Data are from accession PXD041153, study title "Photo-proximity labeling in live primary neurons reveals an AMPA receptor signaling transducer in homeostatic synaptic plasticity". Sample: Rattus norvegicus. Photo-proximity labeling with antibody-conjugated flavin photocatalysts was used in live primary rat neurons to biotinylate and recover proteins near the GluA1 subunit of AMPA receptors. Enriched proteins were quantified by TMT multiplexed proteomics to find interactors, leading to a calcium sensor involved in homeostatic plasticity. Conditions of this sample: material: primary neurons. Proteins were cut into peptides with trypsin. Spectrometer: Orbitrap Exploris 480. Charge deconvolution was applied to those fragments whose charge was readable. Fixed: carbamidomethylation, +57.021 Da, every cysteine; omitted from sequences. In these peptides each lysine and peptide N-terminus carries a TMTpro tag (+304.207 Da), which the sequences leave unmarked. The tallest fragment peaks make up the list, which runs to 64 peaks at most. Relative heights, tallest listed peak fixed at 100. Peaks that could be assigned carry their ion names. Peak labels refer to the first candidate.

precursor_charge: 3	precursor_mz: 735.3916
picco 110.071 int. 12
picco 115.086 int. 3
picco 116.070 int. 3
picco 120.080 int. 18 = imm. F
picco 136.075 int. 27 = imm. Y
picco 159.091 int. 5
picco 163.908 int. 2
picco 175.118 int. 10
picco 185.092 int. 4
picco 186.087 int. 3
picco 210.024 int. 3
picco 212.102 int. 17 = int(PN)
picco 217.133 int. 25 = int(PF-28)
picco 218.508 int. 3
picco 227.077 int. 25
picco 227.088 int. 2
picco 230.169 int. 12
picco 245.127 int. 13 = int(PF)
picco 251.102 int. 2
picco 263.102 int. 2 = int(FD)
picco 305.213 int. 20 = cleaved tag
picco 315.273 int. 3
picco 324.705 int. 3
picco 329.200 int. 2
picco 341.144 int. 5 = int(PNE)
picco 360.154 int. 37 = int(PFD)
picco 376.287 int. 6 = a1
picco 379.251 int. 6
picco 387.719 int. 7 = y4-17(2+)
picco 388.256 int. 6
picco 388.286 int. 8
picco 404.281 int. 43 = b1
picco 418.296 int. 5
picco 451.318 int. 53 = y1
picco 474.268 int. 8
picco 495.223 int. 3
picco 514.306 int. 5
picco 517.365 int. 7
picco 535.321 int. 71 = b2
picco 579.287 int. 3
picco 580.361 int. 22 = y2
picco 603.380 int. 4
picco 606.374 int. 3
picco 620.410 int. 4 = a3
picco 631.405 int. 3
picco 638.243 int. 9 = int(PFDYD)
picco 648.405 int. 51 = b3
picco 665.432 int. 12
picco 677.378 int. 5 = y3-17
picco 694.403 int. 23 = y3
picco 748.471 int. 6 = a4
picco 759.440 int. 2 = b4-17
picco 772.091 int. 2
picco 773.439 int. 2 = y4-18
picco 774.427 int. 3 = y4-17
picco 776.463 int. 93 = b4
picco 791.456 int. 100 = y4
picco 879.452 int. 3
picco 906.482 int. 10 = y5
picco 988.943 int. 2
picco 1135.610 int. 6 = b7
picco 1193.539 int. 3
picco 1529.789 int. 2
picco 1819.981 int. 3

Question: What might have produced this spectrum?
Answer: VMLQPFDYDPNEK
Estimated confidence: near certain, 99%

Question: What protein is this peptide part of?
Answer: Vesicle-associated membrane protein-associated protein A (Vapa, Q9Z270), residues 78 to 90; the same sequence is also encoded elsewhere (other genes: 1).